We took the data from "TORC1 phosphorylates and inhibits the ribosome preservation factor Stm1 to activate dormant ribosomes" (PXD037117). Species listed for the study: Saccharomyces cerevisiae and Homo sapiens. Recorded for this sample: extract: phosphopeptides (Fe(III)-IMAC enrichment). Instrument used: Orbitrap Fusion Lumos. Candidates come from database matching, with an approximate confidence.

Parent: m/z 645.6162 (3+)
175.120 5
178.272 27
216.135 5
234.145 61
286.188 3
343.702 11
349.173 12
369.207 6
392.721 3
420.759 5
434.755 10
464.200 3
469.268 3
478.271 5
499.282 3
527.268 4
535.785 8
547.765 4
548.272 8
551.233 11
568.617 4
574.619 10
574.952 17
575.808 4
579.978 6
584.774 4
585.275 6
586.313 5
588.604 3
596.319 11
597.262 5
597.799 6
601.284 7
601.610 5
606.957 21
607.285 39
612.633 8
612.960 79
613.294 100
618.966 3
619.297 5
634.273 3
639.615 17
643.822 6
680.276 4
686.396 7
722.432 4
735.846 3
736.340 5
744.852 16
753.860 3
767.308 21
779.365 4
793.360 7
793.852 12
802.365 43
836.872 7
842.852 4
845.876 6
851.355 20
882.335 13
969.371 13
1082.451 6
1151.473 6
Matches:
1) DGTKRKS[Phospho]LSDSESDDSK - high
Mods: phosphorylation on S7
Mass error: +0.1 ppm
Intensity explained: 68%
Backbone bonds with an ion: 11 of 16
Order not fixed by the main ion series: G2-K6, S16-K17
Peaks accounted for: parent-H3PO4+++ iso1 (613.294), parent-H3PO4+++ (612.960), y2 (234.145), b15-H3PO4++ (802.365), y16+++ (607.285), y7 (767.308), b15++ (851.355), parent-H2O+++ (639.615), b14-H3PO4++ (744.852), y8 (882.335), y9 (969.371), y3 (349.173), b6++ (343.702), y5 (551.233), b8-H3PO4++ (434.755), b10-H3PO4++ (535.785), b6 (686.396), b16-H3PO4++ (845.876), y10 (1082.451), b12-H3PO4++ (643.822), b10++ iso1 (585.275), y2-H2O (216.135), b9-H3PO4++ (478.271), b10++ (584.774), y6 (680.276), y4 (464.200)